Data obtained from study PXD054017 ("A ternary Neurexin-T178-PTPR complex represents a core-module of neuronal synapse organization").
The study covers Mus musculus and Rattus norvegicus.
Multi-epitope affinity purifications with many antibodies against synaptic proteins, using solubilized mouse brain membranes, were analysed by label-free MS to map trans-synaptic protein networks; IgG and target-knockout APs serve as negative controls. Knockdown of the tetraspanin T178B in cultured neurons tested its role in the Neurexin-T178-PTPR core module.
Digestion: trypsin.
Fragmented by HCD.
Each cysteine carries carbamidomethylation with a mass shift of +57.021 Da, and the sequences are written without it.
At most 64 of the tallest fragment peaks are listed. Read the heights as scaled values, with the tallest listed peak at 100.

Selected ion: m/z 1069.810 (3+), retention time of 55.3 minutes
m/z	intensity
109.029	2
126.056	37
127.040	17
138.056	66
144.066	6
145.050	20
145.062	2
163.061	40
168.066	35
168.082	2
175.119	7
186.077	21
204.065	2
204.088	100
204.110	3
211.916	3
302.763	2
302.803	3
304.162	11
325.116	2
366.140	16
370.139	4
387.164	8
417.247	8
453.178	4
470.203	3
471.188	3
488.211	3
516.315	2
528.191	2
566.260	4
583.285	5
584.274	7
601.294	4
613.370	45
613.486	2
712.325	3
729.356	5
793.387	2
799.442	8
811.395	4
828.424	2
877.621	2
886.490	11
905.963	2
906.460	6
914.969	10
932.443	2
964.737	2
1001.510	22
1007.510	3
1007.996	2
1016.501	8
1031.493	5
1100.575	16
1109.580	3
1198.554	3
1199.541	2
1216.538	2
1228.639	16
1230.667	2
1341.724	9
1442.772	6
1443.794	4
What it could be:
1) SGGN[Glycan:HexNAc2Hex6]ATLQVDSWPVIER 0.90
Modifications: an N-glycan of composition HexNAc2Hex6 on N4 | Molecular formula: C131H211N25O67 | Calculated mass: 3206.3872 Da | Cleavages seen: 13 of 16 | Observed mass: 3206.408 Da
Fragment annotation: HexNAc fragment oxonium at 138.06, HexNAc fragment oxonium at 144.07, b2 at 145.06, HexNAc-2H2O oxonium at 168.07, y1 at 175.12, HexNAc-H2O oxonium at 186.08, HexNAc oxonium at 204.09, y2 at 304.16, HexHexNAc oxonium at 366.14, b5-NH3 at 370.14, b5 at 387.16, y3 at 417.25, b6-H2O at 470.20, b6-NH3 at 471.19, b6 at 488.21, y4 at 516.32, Hex2HexNAc oxonium at 528.19, b7-H2O at 583.29, b7-NH3 at 584.27, b7 at 601.29, y5 at 613.37, b8-NH3 at 712.33, b8 at 729.36, y6 at 799.44, b9-NH3 at 811.40, b9 at 828.42, y7 at 886.49, Y0^2+ at 914.97, y8 at 1001.51, Y1^2+ at 1016.50, y9 at 1100.58, b12-H2O at 1198.55, b12-NH3 at 1199.54, y10 at 1228.64, y11 at 1341.72, y12 at 1442.77